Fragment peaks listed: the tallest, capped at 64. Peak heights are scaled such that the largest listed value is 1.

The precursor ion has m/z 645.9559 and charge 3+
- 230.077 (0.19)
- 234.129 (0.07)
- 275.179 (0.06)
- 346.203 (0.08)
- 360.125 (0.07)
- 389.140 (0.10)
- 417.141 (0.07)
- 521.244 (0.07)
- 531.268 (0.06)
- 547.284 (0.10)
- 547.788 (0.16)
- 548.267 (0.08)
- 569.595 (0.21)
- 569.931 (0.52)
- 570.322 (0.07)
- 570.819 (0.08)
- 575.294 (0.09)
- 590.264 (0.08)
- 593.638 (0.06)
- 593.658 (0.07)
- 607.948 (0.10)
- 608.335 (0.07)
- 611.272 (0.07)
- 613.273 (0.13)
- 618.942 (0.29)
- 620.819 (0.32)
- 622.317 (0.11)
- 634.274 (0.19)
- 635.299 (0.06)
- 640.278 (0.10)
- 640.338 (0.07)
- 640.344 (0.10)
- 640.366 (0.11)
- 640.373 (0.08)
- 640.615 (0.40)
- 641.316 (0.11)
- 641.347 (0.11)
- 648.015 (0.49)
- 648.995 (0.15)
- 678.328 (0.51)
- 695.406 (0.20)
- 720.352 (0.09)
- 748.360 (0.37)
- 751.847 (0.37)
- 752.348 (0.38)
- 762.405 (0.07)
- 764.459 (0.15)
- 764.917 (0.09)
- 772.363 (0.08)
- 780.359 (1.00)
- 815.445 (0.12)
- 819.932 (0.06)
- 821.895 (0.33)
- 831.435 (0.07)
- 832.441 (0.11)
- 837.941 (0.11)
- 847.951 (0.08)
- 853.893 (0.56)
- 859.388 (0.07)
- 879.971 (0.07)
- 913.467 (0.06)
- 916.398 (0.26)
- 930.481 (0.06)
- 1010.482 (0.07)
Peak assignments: b2 (230.077) | y3 (346.203) | b4-NH3 (417.141) | y9++ (547.284) | y14+++ (569.595) | y10++ (620.819) | precursor-NH3+++ (640.278) | y11++ (678.328) | y13-CH4SO++ (748.360) | y12++ (751.847) | y12++ iso1 (752.348) | y13++ (780.359) | y14-CH4SO++ (821.895) | y14++ (853.893) | y8-NH3 (913.467)
Best candidate: DNFGM[+15.9949]DFYALRDEAQK (90%)
Modifications: oxidation on M5
Elemental formula: C84H122N22O29S
Theoretical neutral mass: 1934.8469 Da
Precursor mass error: -0.5 ppm
Share of listed intensity explained: 43%
Precursor neutral mass: 1934.846 Da

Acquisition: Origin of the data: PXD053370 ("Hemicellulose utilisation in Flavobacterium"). Sample organism: Flavobacterium sp. F52. Sample details: strain: DSM2064 (UW101); material: whole cells; medium: minimal A medium with xyloglucan. Cleavage enzyme: trypsin. What were the spectra measured on? Orbitrap Fusion.